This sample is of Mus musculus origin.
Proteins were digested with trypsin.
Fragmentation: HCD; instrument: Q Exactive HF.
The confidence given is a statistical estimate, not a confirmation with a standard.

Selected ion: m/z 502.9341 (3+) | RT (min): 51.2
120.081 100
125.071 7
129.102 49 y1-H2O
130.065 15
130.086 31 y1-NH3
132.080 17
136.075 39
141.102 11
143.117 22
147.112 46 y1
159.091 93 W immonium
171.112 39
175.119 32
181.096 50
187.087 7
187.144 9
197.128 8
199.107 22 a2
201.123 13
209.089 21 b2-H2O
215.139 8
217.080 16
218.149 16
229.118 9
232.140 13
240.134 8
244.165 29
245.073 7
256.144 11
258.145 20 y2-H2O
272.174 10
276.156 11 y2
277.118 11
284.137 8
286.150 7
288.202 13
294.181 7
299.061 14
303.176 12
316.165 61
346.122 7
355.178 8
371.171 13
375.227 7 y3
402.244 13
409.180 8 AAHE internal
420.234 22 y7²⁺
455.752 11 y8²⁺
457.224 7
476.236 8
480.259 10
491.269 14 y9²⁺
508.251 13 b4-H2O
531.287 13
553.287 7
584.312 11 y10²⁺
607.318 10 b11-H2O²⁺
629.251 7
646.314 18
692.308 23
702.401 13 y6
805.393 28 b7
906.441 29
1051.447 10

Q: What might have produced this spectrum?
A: EPLWAAHEVVVEK
Probability correct: 0.99